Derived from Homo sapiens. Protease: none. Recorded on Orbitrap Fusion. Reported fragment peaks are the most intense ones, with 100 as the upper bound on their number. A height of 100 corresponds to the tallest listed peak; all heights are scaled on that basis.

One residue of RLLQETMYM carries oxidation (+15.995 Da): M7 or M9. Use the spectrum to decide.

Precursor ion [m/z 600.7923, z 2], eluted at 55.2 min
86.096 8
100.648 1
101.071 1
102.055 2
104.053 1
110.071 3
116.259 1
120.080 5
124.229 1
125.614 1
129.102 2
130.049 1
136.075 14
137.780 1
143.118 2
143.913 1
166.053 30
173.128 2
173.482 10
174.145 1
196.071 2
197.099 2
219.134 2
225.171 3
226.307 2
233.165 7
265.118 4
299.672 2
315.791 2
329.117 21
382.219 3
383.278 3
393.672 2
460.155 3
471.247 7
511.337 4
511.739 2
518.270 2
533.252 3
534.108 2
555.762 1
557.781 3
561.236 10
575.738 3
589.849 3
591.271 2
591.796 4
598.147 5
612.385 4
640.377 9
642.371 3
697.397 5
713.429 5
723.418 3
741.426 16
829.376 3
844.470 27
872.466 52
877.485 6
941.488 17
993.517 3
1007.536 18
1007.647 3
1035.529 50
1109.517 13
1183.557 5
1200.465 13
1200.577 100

M9, not M7, is consistent with y1 at 166.053, b7 at 872.466 and b8 at 1035.529. The answer is M9, corresponding to RLLQETMYM[+15.9949].

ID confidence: 99%
Identified fragments: 166.053 -> y1 | 329.117 -> y2 | 460.155 -> y3 | 383.278 -> b3 | 511.337 -> b4 | 640.377 -> b5 | 741.426 -> b6 | 872.466 -> b7 | 1035.529 -> b8 | 518.270 -> b8(2+) | 265.118 -> y2-64 | 723.418 -> b6-18 | 612.385 -> a5 | 713.429 -> a6 | 844.470 -> a7 | 1007.536 -> a8 | 1200.577 -> parent | 86.096 -> imm L/I | 101.071 -> imm Q | 102.055 -> imm E | 104.053 -> imm M | 136.075 -> imm Y